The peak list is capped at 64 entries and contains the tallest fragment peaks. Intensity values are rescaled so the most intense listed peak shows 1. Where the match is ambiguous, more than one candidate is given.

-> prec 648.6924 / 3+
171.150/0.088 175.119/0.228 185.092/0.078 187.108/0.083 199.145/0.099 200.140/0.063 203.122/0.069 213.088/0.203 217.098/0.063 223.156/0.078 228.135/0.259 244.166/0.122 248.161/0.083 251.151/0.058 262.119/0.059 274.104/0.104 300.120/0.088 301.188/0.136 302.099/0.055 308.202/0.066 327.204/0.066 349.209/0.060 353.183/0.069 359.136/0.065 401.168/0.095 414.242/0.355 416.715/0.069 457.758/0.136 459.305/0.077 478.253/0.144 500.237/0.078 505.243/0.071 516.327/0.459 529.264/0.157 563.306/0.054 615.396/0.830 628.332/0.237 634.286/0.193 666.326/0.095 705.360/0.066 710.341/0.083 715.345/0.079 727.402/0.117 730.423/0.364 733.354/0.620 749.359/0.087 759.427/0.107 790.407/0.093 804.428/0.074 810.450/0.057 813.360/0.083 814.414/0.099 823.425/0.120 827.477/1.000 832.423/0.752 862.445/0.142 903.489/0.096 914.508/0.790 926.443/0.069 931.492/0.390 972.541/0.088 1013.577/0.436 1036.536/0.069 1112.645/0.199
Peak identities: 175.119 y1 +R; 459.305 y4 +GVK; 516.327 y5 +G; 615.396 y6 +V; 308.202 y6²⁺; 730.423 y7 +D; 827.477 y8 +P; 414.242 y8²⁺; 914.508 y9 +S; 457.758 y9²⁺; 1013.577 y10 +V; 1112.645 y11 +V; 505.243 b5; 634.286 b6 +E; 733.354 b7 +V; 832.423 b8 +V; 416.715 b8²⁺; 931.492 b9 +V; 810.450 y8-NH3; 715.345 b7-H2O; 814.414 b8-H2O; 705.360 a7; 804.428 a8; 972.541 prec²⁺; 171.150 int VV-CO; 185.092 int SP; 187.108 int VS; 199.145 int VV; 213.088 int PD; 300.120 int SPD; 302.099 int GDE; 401.168 int GDEV
Best match: GFKGDEVVVVSPDVGGVKR
Certainty: 0.99
PTMs: none
Chemical formula: C86H142N24O27
Calculated monoisotopic mass: 1943.0476 Da
Intensity explained: 72%
Bond coverage: 12 of 18
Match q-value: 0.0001
Taxon: Fusobacterium nucleatum
Stretches of unproven order: G1-D5, G16-K18

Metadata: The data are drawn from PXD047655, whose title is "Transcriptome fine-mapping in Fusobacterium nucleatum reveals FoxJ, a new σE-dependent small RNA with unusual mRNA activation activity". Species: Fusobacterium nucleatum subsp. nucleatum ATCC 23726. The study maps transcript 5' and 3' ends in Fusobacterium nucleatum and characterises FoxJ, a sigma E-dependent small RNA. Proteomics compared cells overexpressing FoxJ from a plasmid with empty-plasmid controls, by analysis of an excised SDS gel band and by label-free total proteome analysis. Gel band excision with in-gel trypsin digestion, or reduction/alkylation, acetone precipitation, Lys-C/trypsin digestion of total protein; nanoLC-MS/MS on Orbitrap Fusion ETD with EASY-nLC 1000; MaxQuant label-free quantification. Recorded for this sample: strain: ATCC 23726; material: cells; genome: NZ_CP028109.1. Cleaved with trypsin. MS2 spectra: HCD, acquired on Orbitrap Fusion.